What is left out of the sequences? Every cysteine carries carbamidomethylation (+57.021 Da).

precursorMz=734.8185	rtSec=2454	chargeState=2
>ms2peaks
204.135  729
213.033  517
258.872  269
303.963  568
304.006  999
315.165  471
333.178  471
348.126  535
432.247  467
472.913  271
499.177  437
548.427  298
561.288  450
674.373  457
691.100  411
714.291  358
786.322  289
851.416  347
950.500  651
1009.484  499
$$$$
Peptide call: ESENGMM(ox)LEVEGK - leaning, 65% or ESENGM(ox)MLEVEGK - doubtful, 35%
Too few site-determining ions to place the modification firmly.
Protein match: Translationally-controlled tumor protein homolog (tpt1, Q9DGK4); Protein positions: 22-34; Protein's organism: Danio rerio
Peak identities under the best match: y2 = 204.135; y3-H2O = 315.165; y3 = 333.178; y4 = 432.247; b5-H2O = 499.177; y5 = 561.288; y6 = 674.373

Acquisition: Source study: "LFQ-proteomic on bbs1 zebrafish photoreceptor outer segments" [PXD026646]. Sample source (organism): Danio rerio. Experimental condition: material: photoreceptor outer segments (retina); genotype: bbs1 knockout; time: adult, 5 months; extract: sucrose gradient enriched outer segments. Enzymatic digestion was performed using trypsin. How were the spectra acquired? On Q Exactive HF, using HCD.